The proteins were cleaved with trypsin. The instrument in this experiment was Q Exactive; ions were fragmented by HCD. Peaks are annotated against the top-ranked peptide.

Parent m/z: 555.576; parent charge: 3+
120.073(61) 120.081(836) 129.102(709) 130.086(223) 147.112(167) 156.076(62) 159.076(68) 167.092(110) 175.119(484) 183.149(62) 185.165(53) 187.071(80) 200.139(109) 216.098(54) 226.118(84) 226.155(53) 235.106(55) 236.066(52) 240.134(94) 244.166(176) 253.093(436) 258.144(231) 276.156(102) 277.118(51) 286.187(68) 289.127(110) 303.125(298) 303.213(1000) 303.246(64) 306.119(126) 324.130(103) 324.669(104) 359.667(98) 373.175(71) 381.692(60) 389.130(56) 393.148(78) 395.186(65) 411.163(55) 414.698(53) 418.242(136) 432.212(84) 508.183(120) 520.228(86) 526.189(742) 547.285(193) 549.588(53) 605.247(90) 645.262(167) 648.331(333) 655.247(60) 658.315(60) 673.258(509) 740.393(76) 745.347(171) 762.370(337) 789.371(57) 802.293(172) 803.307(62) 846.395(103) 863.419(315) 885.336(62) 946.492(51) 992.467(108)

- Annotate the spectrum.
  * 120.081 = immonium F
* 159.076 = internal AS
* 175.119 = y(1)
* 187.071 = internal DA
* 216.098 = internal TN
* 253.093 = b(2)
* 277.118 = internal FE
* 286.187 = y(2)-NH3
* 303.213 = y(2)
* 306.119 = b(3)-H2O
* 324.130 = b(3)
* 324.669 = y(5)++
* 373.175 = y(6)-NH3++
* 381.692 = y(6)++
* 389.130 = internal DASD
* 393.148 = b(4)-H2O
* 411.163 = b(4)
* 418.242 = y(3)
* 432.212 = y(7)++
* 508.183 = b(5)-H2O
* 526.189 = b(5)
* 547.285 = y(4)
* 645.262 = a(6)
* 648.331 = y(5)
* 655.247 = b(6)-H2O
* 673.258 = b(6)
* 745.347 = y(6)-NH3
* 762.370 = y(6)
* 802.293 = b(7)
* 846.395 = y(7)-NH3
* 863.419 = y(7)
* 885.336 = b(8)-H2O
* 992.467 = y(8)

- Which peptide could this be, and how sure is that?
  HDASDFETNTEDKR (0.99)

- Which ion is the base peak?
  The peak at m/z 303.213 comes from y(2), that is, the last 2 residues (KR), charge 1+.

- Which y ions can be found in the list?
  y1, y2, y3, y4, y5, y6, y7 and y8.